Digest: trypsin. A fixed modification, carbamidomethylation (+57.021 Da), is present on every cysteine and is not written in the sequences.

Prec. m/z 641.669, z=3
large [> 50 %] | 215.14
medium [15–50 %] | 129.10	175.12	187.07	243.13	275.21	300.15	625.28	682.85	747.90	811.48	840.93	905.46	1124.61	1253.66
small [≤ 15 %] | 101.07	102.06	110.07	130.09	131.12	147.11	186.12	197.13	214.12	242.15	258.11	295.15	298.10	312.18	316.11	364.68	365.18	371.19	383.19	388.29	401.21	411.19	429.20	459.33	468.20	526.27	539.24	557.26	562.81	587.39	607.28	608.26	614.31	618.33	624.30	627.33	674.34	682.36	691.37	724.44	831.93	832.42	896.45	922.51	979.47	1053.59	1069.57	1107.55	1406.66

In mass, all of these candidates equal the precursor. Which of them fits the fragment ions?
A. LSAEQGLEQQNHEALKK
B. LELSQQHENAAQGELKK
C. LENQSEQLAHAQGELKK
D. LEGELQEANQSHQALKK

D fits best. The counts of b and y ions that match are 5 for A, 7 for B, 7 for C and 19 for D.

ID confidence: 99%
Peak annotations: {"imm Q": 101.07, "imm E": 102.06, "imm H": 110.07, "y1-18": 129.10, "y1-17": 130.09, "y1": 147.11, "internal EG": 187.07, "a2": 215.14, "internal LQ": 242.15, "b2": 243.13, "internal QE": 258.11, "y2": 275.21, "internal EGE-18": 298.10, "b3": 300.15, "internal EGE": 316.11, "internal ELQ": 371.19, "y3": 388.29, "b4-18": 411.19, "b4": 429.20, "y4": 459.33, "y10^2": 562.81, "y5": 587.39, "y11-18^2": 618.33, "y11^2": 627.33, "y12-18^2": 682.36, "y12-17^2": 682.85, "y12^2": 691.37, "y6": 724.44, "y13^2": 747.90, "y7": 811.48, "y15-18^2": 831.93, "y15-17^2": 832.42, "y15^2": 840.93, "y16-18^2": 896.45, "y16^2": 905.46, "y8-17": 922.51, "y9": 1053.59, "y10": 1124.61, "y11": 1253.66}